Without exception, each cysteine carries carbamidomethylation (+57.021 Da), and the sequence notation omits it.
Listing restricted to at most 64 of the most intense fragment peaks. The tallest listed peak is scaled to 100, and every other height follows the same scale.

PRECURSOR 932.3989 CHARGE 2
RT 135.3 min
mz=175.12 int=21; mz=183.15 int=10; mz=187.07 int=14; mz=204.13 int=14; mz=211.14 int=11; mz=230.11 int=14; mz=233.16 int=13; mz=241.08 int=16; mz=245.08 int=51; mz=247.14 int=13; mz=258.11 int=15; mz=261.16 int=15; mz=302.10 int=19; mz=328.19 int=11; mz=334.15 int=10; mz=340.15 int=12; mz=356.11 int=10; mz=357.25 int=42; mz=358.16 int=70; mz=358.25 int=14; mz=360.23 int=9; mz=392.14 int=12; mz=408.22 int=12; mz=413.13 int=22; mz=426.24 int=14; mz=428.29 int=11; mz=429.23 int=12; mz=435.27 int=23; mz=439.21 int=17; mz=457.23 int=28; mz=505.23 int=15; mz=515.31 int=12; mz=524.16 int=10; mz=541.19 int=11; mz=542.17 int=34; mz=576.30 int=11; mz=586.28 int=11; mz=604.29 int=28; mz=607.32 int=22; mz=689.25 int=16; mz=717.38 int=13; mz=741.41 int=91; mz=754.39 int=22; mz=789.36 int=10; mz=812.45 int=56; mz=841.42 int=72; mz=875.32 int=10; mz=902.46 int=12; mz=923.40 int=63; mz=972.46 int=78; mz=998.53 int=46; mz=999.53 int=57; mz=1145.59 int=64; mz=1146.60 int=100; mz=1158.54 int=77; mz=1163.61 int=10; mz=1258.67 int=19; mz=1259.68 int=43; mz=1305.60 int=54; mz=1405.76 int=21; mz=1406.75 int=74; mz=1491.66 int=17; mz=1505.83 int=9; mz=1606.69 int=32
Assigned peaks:
y1 175.12
a2 230.11
b2-NH3 241.08
b2 258.11
int(EDG) 302.10
b3-NH3 356.11
b4-NH3 413.13
y3 435.27
b5-H2O 541.19
b5-NH3 542.17
y5 607.32
b6-NH3 689.25
y6 754.39
y7 841.42
b7-NH3 875.32
prec-H2O 2+ 923.40
y8 972.46
y9 1158.54
y10 1305.60
y12 1491.66
y13 1606.69
Putative peptide: QEDGEFWMSFGDFLR, probability 0.99
Chemical formula: C85H114N20O26S
Precursor mass error: -5.4 ppm
Explained intensity: 36%
Backbone bonds with an ion: 10 of 14
Residues the ladder does not order: Q1-E2, G4-E5, G11-D12, F13-L14
Probable co-eluting peptide: EDLVFIFWAPESAPLK, 2+, precursor 931.49. Ions: b2 245.08, y3 357.25, b3 358.16, y4 428.29, b4 457.23, y5 515.31, b5 604.29, b6 717.38, y7 741.41, y8 812.45, y9 998.53, y10 1145.59

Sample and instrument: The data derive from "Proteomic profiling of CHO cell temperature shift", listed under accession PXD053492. The sample was taken from Cricetulus griseus. The sample: strain: CHO-K1 (monoclonal antibody producing); material: cells; medium: SFM-II; treatment: temperature shift to 31 °C. Protease: trypsin. Peptides were fragmented with HCD and the spectra were recorded on Orbitrap Eclipse.